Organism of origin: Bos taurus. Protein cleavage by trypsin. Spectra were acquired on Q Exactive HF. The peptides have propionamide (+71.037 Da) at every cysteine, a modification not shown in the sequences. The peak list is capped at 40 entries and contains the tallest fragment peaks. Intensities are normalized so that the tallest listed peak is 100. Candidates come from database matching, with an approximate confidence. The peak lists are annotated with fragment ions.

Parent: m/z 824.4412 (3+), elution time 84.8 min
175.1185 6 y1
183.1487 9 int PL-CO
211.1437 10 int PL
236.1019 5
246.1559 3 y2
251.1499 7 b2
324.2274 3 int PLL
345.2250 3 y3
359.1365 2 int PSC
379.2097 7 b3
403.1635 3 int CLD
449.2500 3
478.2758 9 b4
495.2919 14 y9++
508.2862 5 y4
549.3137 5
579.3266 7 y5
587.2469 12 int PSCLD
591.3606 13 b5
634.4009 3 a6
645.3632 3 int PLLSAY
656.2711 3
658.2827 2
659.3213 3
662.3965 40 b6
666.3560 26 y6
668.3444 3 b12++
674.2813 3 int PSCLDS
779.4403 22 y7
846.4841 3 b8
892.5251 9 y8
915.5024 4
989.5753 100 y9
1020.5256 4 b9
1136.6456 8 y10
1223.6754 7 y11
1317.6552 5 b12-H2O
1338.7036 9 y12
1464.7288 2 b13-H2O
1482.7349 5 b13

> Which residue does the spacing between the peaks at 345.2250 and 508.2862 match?
Spacing 163.0612 -> tyrosine (Y), residue mass 163.0633.

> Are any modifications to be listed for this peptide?
The answer is no.

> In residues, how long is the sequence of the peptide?
22 residues long.

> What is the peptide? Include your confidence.
IHQVLAPSCLDSFPLLSAYVAR
Est. probability: 0.99

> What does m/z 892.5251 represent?
m/z 892.5251 = y8; the last 8 residues (LLSAYVAR), charge 1+.